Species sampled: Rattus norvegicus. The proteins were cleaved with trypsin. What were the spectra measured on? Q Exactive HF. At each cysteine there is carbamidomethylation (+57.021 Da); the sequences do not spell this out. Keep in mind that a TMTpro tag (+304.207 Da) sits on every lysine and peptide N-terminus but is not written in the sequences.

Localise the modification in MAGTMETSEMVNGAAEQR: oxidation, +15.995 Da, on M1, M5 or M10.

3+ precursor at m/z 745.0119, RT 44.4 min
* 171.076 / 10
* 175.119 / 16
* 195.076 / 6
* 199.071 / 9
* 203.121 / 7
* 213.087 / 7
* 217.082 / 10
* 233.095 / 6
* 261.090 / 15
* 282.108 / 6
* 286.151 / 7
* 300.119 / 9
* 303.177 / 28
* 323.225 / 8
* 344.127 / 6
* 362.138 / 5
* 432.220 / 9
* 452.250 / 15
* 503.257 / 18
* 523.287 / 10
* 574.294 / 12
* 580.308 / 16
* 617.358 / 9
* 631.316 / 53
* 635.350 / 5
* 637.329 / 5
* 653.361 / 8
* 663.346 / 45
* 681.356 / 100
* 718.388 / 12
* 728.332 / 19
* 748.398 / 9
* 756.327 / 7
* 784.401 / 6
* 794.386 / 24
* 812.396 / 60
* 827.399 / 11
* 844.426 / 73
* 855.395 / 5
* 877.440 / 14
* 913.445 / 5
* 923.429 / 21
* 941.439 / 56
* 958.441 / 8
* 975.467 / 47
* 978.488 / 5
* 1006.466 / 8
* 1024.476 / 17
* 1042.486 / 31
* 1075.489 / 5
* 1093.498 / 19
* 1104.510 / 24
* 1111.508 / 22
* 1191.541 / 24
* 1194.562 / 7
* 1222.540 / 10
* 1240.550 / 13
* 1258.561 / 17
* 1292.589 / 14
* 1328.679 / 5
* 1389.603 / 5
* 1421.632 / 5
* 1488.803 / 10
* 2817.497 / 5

The peptide is M(ox)AGTMETSEMVNGAAEQR; the site is M1. b1 at 452.250, b3 at 580.308 and b4 at 681.356 will fit M1 but will not fit M5. The assignment to M1 agrees with b4 at 681.356, b5 at 812.396 and b6 at 941.439, while the assignment to M10 does not.

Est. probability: 99%
Identified fragments:
| m/z | ion |
|---|---|
| 681.356 | b4 |
| 844.426 | y8 |
| 812.396 | b5 |
| 941.439 | b6 |
| 631.316 | y6 |
| 975.467 | y9 |
| 663.346 | b4-H2O |
| 1042.486 | b7 |
| 303.177 | y2 |
| 1104.510 | y10 |
| 794.386 | b5-H2O |
| 1191.541 | y11 |
| 1111.508 | b8-H2O |
| 923.429 | b6-H2O |
| 728.332 | y7-NH3 |
| 503.257 | y4 |
| 1258.561 | b9 |
| 1024.476 | b7-H2O |
| 175.119 | y1 |
| 580.308 | b3 |
| 261.090 | internal ME |
| 452.250 | b1 |
| 877.440 | b6-CH4SO |
| 1292.589 | y12 |
| 1240.550 | b9-H2O |
| 574.294 | y5 |
| 827.399 | y8-NH3 |
| 523.287 | b2 |
| 217.082 | internal SE |
| 432.220 | y3 |
| 748.398 | b5-CH4SO |
| 199.071 | internal SE-H2O |
| 617.358 | b4-CH4SO |
| 653.361 | a4 |
| 958.441 | y9-NH3 |
| 1194.562 | b9-CH4SO |
| 286.151 | y2-NH3 |
| 784.401 | a5 |
| 344.127 | internal TME-H2O |
| 233.095 | internal TM |
| 1421.632 | y13 |
| 978.488 | b7-CH4SO |
| 1389.603 | b10 |
| 362.138 | internal TME |
| 913.445 | a6 |